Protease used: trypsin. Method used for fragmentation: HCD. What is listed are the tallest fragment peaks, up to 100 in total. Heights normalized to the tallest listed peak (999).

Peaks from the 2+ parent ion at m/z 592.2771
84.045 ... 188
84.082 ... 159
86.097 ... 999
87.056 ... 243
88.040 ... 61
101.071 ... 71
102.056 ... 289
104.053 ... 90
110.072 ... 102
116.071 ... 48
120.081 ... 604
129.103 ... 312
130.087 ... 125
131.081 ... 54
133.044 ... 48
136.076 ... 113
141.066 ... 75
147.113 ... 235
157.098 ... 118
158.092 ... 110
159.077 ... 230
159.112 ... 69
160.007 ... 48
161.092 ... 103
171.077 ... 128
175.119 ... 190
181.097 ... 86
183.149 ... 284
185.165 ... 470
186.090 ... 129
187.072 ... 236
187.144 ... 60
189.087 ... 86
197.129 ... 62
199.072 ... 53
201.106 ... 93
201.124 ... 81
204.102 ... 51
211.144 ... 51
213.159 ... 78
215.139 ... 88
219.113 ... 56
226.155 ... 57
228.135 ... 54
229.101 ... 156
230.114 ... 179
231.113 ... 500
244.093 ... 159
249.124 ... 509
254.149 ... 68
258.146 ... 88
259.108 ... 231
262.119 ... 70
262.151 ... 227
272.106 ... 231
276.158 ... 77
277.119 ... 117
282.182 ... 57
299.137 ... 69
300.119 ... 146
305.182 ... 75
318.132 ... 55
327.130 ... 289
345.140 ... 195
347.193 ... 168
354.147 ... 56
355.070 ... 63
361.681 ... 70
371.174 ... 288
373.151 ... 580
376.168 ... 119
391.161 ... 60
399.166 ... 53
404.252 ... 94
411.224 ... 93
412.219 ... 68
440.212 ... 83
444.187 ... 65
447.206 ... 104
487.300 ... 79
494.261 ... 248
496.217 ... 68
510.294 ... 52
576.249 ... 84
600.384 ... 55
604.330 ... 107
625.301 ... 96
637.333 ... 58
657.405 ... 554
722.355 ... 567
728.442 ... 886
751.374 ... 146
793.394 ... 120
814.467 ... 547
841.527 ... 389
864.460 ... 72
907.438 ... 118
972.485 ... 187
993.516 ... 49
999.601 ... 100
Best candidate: EFNAPMFAEK
Estimated probability: 0.99
Molecular formula: C54H78N12O16S
Calculated mass: 1182.5379 Da
Error: +1.4 ppm
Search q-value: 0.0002
Measured neutral mass: 1182.540 Da
Interpreted peaks: {"84.045": "imm E-H2O", "84.082": "imm K-NH3", "87.056": "imm N", "102.056": "a_1", "104.053": "imm M", "120.081": "imm F", "129.103": "y_1-H2O", "130.087": "y_1-NH3", "147.113": "y_1", "249.124": "a_2", "258.146": "y_2-H2O", "259.108": "b_2-H2O", "276.158": "y_2", "277.119": "b_2", "347.193": "y_3", "361.681": "y_6++", "373.151": "b_3-H2O", "376.168": "int PMF", "391.161": "b_3", "444.187": "b_4-H2O", "447.206": "int APMF", "494.261": "y_4", "576.249": "int PMFAE", "625.301": "y_5", "722.355": "y_6", "793.394": "y_7", "907.438": "y_8"}